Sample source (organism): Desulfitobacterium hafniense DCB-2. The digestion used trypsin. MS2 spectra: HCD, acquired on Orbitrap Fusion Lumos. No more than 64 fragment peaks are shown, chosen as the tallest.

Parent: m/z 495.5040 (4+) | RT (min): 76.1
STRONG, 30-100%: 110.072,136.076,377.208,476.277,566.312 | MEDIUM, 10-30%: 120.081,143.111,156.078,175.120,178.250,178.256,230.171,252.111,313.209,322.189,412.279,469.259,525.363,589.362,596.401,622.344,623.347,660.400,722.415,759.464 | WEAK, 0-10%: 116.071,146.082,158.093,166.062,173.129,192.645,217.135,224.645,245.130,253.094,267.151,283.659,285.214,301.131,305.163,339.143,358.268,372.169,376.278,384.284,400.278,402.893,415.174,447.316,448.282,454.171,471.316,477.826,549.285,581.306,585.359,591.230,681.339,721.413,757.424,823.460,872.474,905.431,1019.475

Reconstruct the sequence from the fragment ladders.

Given a precursor m/z of 495.5040 and a charge of 4+, the neutral mass equals 1977.987 Da.

Take water plus a proton (19.018) as the start and read the y series from the C-terminus:
y1 175.120: +156.102 = R
y2 322.189: +147.069 = F
y3 469.259: +147.070 = F
y4 566.312: +97.053 = P
y5 681.339: +115.027 = D
y7 905.431: +224.092 = a gap, perhaps H + S
y8 1019.475: +114.044 = N
Whole peptide (MH+) minus the last y ion: 959.52 = an unassigned stretch

b ions, from the N-terminus, starting at a proton (1.007):
b1 377.208: +376.201 = M(+15.99) with the terminal +229.16
b2 476.277: +99.069 = V
b3 589.362: +113.085 = L/I
b4 660.400: +71.038 = A
b5 823.460: +163.060 = Y

Across the two ladders, b 823.460 to the complement of y 1019.475: 137.07 = H

So far the sequence reads [TMT6plex]-M[Oxidation]VLAYHN<gap 224.092>DPFFR, with masses in place of the unread parts. Any L could be I.

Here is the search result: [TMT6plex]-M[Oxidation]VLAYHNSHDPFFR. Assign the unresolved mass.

SH weighs 224.091, for the gap of 224.092.
Calculated mass 1977.972 Da; observed 1977.987 Da.

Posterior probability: 99%
Identified fragments: y4 at 566.312, imm. H at 110.072, b2 at 476.277, b1 at 377.208, imm. Y at 136.076, whole tag at 230.171, y1 at 175.120, y3 at 469.259, b4-CH4SO at 596.401, b2-CH4SO at 412.279, internal HN at 252.111, b3-CH4SO at 525.363, imm. F at 120.081, b4 at 660.400, y2 at 322.189, b5-CH4SO at 759.464, b3 at 589.362, y4-NH3 at 549.285, internal YH at 301.131, internal HD at 253.094, a2 at 448.282, y7 at 905.431, internal PF at 245.130, internal NSHD at 454.171, internal PF-CO at 217.135, y2-NH3 at 305.163, y4(2+) at 283.659, y5 at 681.339, y1-NH3 at 158.093, y8 at 1019.475, b8(2+) at 581.306, internal YHN at 415.174, b5 at 823.460, internal HNS at 339.143, internal AYH at 372.169